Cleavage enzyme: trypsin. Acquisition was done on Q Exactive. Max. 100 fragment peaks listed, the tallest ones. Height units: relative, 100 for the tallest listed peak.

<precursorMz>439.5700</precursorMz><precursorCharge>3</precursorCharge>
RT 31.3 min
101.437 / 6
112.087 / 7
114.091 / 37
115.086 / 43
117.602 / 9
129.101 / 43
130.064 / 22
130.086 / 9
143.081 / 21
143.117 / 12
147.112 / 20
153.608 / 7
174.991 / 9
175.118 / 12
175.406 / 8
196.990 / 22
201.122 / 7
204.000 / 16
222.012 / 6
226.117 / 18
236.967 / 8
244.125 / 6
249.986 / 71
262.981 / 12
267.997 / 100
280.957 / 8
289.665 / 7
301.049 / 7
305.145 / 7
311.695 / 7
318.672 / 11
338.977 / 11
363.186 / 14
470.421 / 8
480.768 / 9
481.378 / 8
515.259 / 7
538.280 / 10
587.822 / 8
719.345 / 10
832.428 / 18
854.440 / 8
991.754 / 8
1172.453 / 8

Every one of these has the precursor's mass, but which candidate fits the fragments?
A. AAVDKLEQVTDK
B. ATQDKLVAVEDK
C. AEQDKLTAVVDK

Choose A, AAVDKLEQVTDK.

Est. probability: 0.99
Assigned peaks: {"a2": 115.09, "y1-18": 129.10, "y1-17": 130.09, "b2": 143.08, "y1": 147.11, "y2-18": 244.13, "y3": 363.19, "y8(2+)": 480.77, "y9(2+)": 538.28, "y10(2+)": 587.82, "y6": 719.35, "y7": 832.43}